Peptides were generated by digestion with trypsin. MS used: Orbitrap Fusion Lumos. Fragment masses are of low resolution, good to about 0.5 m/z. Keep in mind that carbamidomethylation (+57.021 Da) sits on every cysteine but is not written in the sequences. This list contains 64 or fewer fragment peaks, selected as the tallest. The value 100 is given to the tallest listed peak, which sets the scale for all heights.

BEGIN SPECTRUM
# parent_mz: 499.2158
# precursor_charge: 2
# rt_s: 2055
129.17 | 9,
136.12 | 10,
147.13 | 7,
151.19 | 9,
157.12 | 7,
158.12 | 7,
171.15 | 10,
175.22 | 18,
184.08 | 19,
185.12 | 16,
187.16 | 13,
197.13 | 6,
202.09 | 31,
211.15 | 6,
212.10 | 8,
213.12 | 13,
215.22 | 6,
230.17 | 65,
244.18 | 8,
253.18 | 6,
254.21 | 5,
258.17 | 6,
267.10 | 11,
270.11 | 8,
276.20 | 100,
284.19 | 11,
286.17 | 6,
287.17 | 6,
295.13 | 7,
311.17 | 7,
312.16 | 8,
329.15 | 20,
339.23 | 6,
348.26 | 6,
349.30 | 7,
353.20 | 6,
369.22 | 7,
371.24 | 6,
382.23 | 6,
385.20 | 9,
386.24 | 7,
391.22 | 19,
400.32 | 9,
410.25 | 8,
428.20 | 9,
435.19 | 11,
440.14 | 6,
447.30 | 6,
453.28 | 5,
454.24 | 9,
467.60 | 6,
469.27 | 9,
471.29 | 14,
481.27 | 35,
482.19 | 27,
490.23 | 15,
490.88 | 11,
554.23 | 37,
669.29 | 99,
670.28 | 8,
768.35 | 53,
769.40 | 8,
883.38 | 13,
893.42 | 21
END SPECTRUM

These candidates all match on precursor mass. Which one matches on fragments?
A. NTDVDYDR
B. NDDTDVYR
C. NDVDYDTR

Pick C, NDVDYDTR. b and y ions with a match: 5 for A, 5 for B and 9 for C.

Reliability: confident, 99%
Annotation: 175.22 [y(1)] | 276.20 [y(2)] | 391.22 [y(3)] | 554.23 [y(4)] | 669.29 [y(5)] | 768.35 [y(6)] | 883.38 [y(7)] | 230.17 [b(2)] | 329.15 [b(3)] | 157.12 [y(1)-18] | 258.17 [y(2)-18] | 212.10 [b(2)-18] | 213.12 [b(2)-17] | 311.17 [b(3)-18] | 312.16 [b(3)-17] | 202.09 [a(2)] | 490.23 [precursor-18(2+)] | 136.12 [Y immonium] | 670.28 [y(5) M+1] | 769.40 [y(6) M+1]